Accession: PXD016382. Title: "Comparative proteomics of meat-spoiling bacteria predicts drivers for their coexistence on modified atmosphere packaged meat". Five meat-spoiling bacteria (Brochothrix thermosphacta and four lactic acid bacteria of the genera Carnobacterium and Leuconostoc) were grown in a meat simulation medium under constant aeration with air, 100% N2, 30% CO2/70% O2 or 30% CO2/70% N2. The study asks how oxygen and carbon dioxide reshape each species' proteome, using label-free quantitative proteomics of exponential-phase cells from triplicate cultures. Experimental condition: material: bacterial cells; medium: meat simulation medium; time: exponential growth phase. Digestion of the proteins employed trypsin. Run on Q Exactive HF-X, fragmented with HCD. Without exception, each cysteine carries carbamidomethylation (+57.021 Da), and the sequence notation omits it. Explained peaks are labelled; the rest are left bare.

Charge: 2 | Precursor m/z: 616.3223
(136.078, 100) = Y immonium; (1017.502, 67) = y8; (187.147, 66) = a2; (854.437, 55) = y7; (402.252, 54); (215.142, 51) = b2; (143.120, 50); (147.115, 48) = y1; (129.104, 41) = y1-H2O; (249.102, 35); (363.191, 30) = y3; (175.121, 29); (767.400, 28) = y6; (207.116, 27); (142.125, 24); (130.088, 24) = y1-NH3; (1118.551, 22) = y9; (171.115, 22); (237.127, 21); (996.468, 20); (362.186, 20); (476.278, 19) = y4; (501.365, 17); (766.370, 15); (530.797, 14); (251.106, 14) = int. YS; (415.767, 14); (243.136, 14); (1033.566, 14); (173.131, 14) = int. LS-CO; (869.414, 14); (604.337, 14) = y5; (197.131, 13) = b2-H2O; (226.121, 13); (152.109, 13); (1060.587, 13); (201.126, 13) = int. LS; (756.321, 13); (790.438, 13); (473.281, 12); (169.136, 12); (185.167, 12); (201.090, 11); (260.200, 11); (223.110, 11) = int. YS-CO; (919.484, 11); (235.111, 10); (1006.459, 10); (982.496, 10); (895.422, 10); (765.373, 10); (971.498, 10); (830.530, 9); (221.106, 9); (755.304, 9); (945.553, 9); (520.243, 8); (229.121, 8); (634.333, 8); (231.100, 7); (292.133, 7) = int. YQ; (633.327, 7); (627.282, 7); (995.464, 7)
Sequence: LTYSYQLSEK
Confidence: 99%
Next best: none
Modified residues: none
Cleavages seen: 8 of 9
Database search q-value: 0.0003
Protein: Cadmium-translocating P-type ATPase (cadA, A0A7Z8G4N3)
Residues: 559-568